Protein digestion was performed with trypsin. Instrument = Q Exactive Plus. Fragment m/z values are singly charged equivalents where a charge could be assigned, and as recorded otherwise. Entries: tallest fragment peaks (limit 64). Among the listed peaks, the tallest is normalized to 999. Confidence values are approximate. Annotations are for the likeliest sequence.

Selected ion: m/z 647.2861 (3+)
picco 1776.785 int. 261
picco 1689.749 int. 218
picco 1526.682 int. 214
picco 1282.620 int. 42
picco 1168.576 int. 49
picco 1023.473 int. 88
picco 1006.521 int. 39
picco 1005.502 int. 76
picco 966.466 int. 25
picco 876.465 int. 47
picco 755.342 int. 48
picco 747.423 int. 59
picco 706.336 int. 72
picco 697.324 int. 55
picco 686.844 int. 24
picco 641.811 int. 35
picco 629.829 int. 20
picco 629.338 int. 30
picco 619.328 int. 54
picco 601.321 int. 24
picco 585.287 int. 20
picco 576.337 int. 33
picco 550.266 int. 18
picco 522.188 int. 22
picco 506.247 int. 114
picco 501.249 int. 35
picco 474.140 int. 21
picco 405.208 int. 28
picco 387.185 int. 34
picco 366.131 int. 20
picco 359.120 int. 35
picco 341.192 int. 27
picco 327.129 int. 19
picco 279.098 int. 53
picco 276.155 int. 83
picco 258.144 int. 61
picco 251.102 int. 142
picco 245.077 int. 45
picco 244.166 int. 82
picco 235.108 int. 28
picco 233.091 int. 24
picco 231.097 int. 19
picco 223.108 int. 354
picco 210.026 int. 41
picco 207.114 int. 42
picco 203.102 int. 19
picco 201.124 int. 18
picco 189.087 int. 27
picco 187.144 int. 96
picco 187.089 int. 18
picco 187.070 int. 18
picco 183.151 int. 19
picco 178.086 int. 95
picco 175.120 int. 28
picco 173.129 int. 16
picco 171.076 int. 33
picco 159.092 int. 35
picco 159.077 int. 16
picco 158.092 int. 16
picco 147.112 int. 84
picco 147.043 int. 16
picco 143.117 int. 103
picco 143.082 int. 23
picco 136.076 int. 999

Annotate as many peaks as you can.
y1 at 147.112; y2 at 276.155; y3(2+) at 203.102; y4 at 506.247; y5 at 619.328; y6 at 747.423; y7 at 876.465; y8 at 1005.502; y9 at 1168.576; y10 at 1282.620; y10(2+) at 641.811; y11(2+) at 706.336; y12 at 1526.682; y13 at 1689.749; y14 at 1776.785; b2 at 251.102; y2-18 at 258.144; y3-18 at 387.185; y5-18 at 601.321; y11-18(2+) at 697.324; b2-18 at 233.091; a2 at 223.108; int. TE at 231.097; int. DE at 245.077; int. YD at 279.098; int. DEN at 359.120; int. SYD at 366.131; imm Y at 136.076

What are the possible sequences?
YSYDENYEEKITEEK 0.99

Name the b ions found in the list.
b2.

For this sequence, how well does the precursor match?
The calculated m/z comes out at 647.2863, for an error of -0.3 ppm.